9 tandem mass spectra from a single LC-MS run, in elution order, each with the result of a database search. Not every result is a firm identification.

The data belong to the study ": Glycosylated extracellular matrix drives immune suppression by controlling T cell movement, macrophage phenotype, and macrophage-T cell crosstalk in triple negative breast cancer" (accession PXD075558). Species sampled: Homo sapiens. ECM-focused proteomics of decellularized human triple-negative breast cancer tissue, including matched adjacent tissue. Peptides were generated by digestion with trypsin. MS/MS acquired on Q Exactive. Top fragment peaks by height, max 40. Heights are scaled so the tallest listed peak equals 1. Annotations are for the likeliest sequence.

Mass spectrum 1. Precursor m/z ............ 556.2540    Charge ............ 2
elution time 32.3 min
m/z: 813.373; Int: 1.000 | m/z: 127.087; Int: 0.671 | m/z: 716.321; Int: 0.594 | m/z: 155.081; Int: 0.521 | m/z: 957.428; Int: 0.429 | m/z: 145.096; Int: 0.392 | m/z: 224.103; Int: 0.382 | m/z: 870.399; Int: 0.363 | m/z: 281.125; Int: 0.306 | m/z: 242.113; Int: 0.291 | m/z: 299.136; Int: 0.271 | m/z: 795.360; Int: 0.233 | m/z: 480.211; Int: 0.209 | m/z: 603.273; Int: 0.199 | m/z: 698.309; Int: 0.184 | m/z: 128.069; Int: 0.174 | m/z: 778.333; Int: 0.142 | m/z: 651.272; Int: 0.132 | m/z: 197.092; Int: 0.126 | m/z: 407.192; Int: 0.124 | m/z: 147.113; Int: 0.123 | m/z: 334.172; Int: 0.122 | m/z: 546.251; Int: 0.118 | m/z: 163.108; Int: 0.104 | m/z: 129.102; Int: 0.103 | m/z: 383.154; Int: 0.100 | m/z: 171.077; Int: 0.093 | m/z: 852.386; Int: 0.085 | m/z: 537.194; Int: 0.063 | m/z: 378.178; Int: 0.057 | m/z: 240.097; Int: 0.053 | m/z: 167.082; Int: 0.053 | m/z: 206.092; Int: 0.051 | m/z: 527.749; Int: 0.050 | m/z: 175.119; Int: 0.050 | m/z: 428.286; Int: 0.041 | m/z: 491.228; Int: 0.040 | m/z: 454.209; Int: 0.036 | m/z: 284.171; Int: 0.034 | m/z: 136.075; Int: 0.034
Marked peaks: none
Peptide call: no peptide assigned

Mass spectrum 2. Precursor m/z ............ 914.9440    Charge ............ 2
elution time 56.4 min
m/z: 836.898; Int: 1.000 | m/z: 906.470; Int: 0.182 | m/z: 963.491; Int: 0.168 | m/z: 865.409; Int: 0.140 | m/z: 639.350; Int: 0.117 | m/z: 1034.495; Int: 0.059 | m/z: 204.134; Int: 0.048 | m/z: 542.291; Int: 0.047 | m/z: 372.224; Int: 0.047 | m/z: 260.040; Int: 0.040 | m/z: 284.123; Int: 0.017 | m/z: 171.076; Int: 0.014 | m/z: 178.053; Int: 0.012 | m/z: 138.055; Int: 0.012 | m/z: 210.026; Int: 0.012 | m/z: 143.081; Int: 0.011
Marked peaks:
ion	m/z
P[+15.9949]G-CO internal	143.081
P[+15.9949]G internal	171.076
y2+	204.134
P[+15.9949]GP[+15.9949] internal	284.123
y4+	372.224
y6+	542.291
y7+	639.350
y19++	836.898
y20++	865.409
y10+	906.470
y11+	963.491
Peptide call: VGPP[+15.9949]GP[+15.9949]SGNAGPP[+15.9949]GPP[+15.9949]GPAGK 15% / VGP[+15.9949]P[+15.9949]GPSGNAGPP[+15.9949]GPP[+15.9949]GPAGK 15% / none of these 70%
The doubt is over which residue is modified.

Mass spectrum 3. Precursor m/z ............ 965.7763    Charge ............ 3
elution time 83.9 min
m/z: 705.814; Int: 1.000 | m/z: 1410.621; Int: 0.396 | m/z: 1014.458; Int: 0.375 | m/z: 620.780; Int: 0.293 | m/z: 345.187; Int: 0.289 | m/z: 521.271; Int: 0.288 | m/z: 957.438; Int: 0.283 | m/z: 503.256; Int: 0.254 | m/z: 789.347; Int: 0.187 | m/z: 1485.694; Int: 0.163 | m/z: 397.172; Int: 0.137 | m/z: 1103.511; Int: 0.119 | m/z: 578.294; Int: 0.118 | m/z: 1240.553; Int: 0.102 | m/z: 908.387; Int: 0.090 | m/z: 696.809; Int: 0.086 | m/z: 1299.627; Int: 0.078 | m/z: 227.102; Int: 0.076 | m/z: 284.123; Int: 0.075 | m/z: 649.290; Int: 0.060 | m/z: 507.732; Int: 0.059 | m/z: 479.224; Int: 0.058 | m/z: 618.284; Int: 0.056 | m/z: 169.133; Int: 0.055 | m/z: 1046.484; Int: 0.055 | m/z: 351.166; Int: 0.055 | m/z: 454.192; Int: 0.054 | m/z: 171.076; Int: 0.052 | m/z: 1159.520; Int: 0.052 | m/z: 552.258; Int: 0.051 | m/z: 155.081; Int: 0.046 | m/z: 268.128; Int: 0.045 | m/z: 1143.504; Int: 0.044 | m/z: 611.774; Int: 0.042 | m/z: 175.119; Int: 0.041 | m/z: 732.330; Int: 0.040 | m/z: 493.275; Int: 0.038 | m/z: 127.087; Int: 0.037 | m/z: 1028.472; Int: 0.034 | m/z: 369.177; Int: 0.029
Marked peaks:
ion	m/z
a2+	127.087
b2+	155.081
P[+15.9949]G internal	171.076
y1+	175.119
PE internal	227.102
b3+	268.128
GPE internal	284.123
y3+	345.187
EP[+15.9949]GP internal	397.172
P[+15.9949]GPEG internal	454.192
y10++	479.224
a6+	493.275
y5+	503.256
y11++	507.732
b6+	521.271
b7+	578.294
y13-H2O++	611.774
y6+	618.284
y13++	620.780
y14++	649.290
y15-H2O++	696.809
y15++	705.814
y7+	732.330
y8+	789.347
y10+	957.438
y11+	1014.458
b12-H2O+	1028.472
b12+	1046.484
b13+	1103.511
y12+	1143.504
y25++	1159.520
y13+	1240.553
b15+	1299.627
y15+	1410.621
b17+	1485.694
Peptide call: GPP[+15.9949]GPVGPP[+15.9949]GSNGPVGEP[+15.9949]GPEGPAGNDGTP[+15.9949]GR 70% / none of these 30%

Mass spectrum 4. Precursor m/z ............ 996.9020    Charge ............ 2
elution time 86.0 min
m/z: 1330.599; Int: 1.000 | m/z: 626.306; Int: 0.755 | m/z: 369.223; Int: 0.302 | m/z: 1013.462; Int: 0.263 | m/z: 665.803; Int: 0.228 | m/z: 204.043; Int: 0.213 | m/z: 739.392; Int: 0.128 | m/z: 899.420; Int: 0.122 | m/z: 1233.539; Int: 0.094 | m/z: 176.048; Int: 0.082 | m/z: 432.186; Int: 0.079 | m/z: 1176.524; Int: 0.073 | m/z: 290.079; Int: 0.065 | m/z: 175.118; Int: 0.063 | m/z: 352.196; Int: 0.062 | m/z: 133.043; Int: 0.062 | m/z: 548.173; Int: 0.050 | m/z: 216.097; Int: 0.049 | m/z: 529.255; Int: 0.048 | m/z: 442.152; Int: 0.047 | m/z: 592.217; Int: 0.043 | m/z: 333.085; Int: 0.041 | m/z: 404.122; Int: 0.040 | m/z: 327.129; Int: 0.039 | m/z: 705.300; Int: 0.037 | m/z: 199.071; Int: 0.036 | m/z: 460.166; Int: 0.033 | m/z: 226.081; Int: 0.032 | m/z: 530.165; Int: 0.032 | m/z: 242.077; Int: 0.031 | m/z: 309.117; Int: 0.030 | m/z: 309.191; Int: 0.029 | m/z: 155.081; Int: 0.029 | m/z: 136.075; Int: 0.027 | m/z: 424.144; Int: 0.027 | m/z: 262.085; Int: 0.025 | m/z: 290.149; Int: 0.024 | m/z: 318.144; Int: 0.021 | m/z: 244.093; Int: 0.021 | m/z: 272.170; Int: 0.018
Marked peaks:
ion	m/z
immonium C(cam)	133.043
immonium Y	136.075
PG internal	155.081
y1+	175.118
a1+	176.048
b1+	204.043
NT internal	216.097
EN-H2O internal	226.081
EN internal	244.093
y2+	272.170
PGY internal	318.144
b2+	333.085
y3-NH3+	352.196
y3+	369.223
PGYN internal	432.186
ENTD internal	460.166
y4+	529.255
b4-H2O+	530.165
b4+	548.173
PGYNC[+57.0215] internal	592.217
y5+	626.306
y11++	665.803
PGYNC[+57.0215]L internal	705.300
y6+	739.392
y7+	899.420
y8+	1013.462
y9+	1176.524
y10+	1233.539
y11+	1330.599
Peptide call: [+43.0058]-C[+57.0215]ENTDPGYNC[+57.0215]LPC[+57.0215]PPR 80% / none of these 20%

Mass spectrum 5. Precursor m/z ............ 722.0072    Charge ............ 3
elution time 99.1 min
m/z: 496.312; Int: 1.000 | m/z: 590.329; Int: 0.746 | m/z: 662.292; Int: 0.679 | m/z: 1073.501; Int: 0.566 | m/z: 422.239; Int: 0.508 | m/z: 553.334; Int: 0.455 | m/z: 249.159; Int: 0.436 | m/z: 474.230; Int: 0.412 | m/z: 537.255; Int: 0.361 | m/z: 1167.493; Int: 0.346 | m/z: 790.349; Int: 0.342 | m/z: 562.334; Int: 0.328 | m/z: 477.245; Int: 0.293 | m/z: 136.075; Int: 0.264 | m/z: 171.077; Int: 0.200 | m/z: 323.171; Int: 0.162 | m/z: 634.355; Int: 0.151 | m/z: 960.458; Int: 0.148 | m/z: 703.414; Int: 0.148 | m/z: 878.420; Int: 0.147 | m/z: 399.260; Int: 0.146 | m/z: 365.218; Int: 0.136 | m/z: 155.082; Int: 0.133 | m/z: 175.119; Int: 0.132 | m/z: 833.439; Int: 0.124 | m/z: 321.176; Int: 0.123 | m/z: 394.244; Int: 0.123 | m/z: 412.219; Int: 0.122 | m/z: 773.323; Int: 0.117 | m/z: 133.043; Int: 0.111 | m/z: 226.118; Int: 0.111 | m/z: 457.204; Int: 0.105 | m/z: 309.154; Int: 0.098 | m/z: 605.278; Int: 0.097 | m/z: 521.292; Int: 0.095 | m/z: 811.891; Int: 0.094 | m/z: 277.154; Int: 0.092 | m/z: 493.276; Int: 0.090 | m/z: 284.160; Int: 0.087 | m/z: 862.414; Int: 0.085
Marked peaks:
ion	m/z
y1+	175.119
AGP internal	226.118
P[+15.9949]GL internal	284.160
P[+15.9949]GLQ internal	412.219
y4-NH3+	457.204
y4+	474.230
y10++	537.255
y6+	662.292
y7-NH3+	773.323
y7+	790.349
y17-H2O++	811.891
y9+	960.458
y10+	1073.501
Peptide call: GAAGPP[+15.9949]GPP[+15.9949]GAAGTP[+15.9949]GLQGMP[+15.9949]GER 30% / none of these 70%

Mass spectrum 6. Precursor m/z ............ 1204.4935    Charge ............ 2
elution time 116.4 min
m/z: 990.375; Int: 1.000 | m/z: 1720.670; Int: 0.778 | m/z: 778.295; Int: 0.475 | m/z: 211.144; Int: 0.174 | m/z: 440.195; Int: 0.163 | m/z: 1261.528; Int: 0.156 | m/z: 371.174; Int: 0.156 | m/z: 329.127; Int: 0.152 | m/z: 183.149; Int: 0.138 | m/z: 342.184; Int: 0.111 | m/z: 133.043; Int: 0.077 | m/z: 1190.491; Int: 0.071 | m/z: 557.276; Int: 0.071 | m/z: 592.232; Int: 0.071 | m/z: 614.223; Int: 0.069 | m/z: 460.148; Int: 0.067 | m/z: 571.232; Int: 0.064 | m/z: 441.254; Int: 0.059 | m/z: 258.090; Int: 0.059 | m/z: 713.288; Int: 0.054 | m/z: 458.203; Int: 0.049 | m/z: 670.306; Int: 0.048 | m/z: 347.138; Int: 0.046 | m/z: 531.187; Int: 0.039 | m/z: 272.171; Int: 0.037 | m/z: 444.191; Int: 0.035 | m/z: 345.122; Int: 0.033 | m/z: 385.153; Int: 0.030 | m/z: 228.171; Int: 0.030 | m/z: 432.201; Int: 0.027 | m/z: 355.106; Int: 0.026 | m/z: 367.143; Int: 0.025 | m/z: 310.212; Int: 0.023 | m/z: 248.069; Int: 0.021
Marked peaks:
ion	m/z
immonium C(cam)	133.043
PI-CO internal	183.149
PI internal	211.144
SC[+57.0215] internal	248.069
C[+57.0215]P internal	258.090
y2+	272.171
b3-H2O+	329.127
PIM internal	342.184
SC[+57.0215]P internal	345.122
b3+	347.138
C[+57.0215]PI internal	371.174
y3+	432.201
b4+	444.191
SC[+57.0215]PI internal	458.203
PC[+57.0215]SN[+0.9840] internal	460.148
PC[+57.0215]SN[+0.9840]A internal	531.187
b5+	557.276
y4+	592.232
b6-H2O+	670.306
y6+	778.295
y8+	990.375
y10+	1190.491
y11+	1261.528
y15+	1720.670
Peptide call: VSC[+57.0215]PIMPC[+57.0215]SN[+0.9840]ATVPDGEC[+57.0215]C[+57.0215]PR 90%
Precursor mass error: -0.4 ppm
Intensity explained: 88%
Protein: Thrombospondin-1 (THBS1, P07996)
Residues whose order the peaks leave open: V1-C3, P7-N10, T12-V13, P14-D15, G16-E17, P20-R21

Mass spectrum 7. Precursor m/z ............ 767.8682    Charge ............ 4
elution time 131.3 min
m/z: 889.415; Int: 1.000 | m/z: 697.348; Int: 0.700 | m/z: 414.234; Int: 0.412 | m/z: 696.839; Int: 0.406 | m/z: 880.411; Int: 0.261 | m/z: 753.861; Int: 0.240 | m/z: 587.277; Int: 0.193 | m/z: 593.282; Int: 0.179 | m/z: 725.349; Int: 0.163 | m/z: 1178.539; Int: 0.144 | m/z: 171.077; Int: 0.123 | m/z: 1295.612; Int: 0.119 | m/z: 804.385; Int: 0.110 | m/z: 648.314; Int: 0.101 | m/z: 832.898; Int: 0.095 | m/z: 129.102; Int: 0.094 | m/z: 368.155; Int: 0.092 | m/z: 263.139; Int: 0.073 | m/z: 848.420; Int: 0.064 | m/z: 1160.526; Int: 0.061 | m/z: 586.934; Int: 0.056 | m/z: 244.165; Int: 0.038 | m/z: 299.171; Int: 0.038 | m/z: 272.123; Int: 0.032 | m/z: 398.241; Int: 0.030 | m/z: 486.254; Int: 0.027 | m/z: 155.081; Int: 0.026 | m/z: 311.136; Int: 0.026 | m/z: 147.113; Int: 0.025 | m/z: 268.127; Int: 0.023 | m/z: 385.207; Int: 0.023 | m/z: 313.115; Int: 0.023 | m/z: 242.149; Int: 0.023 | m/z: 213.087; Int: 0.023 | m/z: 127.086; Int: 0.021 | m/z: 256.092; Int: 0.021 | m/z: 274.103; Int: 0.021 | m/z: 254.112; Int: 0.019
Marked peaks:
ion	m/z
GP-CO internal	127.086
y1-H2O+	129.102
y1+	147.113
GP internal	155.081
P[+15.9949]G internal	171.077
LQ internal	242.149
y2+	244.165
P[+15.9949]GT-H2O internal	254.112
b3-H2O+	256.092
y5-H2O++	263.139
GPP[+15.9949] internal	268.127
P[+15.9949]GT internal	272.123
b3+	274.103
QGL internal	299.171
b4-H2O+	313.115
LP[+15.9949]GT internal	385.207
y4+	414.234
y19+++	593.282
y13++	648.314
y14++	696.839
y7+	697.348
y15++	725.349
y16++	753.861
y17++	804.385
y18++	832.898
y19-H2O++	880.411
y19++	889.415
b13-H2O+	1160.526
b13+	1178.539
y13+	1295.612
Peptide call: GDTGPP[+15.9949]GPQGLQGLP[+15.9949]GTGGPP[+15.9949]GENGKPGEP[+15.9949]GPK 30% / none of these 70%

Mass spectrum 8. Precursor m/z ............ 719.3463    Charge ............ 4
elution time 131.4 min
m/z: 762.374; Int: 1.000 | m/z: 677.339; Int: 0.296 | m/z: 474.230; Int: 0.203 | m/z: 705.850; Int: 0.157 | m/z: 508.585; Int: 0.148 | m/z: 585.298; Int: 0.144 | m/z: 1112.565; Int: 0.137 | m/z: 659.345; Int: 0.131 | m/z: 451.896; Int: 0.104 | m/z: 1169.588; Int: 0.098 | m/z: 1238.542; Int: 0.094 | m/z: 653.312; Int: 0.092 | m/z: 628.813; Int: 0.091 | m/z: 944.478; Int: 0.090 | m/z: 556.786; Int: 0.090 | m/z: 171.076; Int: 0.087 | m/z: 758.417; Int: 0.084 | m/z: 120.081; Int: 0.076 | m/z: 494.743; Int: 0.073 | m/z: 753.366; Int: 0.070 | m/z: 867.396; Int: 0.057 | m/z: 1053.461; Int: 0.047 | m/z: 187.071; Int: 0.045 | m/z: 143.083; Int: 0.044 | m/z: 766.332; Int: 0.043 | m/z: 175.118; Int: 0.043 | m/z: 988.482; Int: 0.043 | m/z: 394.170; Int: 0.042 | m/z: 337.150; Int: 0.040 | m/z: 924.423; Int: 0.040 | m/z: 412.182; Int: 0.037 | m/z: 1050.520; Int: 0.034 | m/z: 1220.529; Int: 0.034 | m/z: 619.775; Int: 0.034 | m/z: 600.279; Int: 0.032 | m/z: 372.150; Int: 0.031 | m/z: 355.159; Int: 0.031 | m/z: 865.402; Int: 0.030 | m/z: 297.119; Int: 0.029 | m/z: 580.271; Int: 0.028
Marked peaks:
ion	m/z
immonium F	120.081
P[+15.9949]G-CO internal	143.083
P[+15.9949]G internal	171.076
y1+	175.118
b2+	187.071
b3-H2O+	297.119
P[+15.9949]GPS internal	355.159
b4+	372.150
EQGP internal	412.182
y14+++	451.896
y4+	474.230
y16+++	508.585
y11++	556.786
y12++	585.298
PP[+15.9949]GFQG internal	600.279
y13++	628.813
y6+	659.345
y14++	677.339
y15++	705.850
y16-H2O++	753.366
y7+	758.417
y16++	762.374
y9+	944.478
b11+	1053.461
y11+	1112.565
y12+	1169.588
b13-H2O+	1220.529
b13+	1238.542
Peptide call: GEQGPP[+15.9949]GPP[+15.9949]GFQGLP[+15.9949]GPSGPAGEVGKP[+15.9949]GER 60% / none of these 40%

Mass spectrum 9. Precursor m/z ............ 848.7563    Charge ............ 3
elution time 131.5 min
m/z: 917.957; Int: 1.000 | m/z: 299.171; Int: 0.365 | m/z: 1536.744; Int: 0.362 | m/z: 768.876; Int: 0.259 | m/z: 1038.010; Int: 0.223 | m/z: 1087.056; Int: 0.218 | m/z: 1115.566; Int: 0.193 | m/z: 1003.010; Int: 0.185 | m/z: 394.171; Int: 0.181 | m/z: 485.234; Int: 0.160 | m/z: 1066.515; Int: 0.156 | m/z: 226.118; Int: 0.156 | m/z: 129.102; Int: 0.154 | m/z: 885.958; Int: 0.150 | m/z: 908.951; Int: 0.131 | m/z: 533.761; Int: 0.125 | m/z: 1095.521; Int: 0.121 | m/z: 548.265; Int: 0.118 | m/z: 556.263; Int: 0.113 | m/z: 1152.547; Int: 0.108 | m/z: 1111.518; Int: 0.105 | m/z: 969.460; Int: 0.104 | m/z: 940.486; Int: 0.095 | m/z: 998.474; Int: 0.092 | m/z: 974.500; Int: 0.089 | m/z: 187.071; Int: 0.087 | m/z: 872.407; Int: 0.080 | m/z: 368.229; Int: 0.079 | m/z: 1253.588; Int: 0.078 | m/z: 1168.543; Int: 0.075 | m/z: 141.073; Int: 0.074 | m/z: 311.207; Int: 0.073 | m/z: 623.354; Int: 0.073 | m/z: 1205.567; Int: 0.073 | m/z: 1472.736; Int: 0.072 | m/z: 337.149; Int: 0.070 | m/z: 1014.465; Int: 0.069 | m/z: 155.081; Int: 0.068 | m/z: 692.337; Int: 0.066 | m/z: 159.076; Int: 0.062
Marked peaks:
ion	m/z
y1-H2O+	129.102
GP internal	155.081
a2+	159.076
b2+	187.071
PQ internal	226.118
P[+15.9949]GK internal	299.171
y11++	548.265
b8-H2O+	692.337
y16++	768.876
y19-H2O++	908.951
y19++	917.957
y20++	974.500
y10+	998.474
y21++	1003.010
y23++	1087.056
y11+	1095.521
y24++	1115.566
y12+	1152.547
y13+	1253.588
y16+	1536.744
Peptide call: GEQGPAGLP[+15.9949]GKP[+15.9949]GLTGPP[+15.9949]GNMGPQGPK 30% / none of these 70%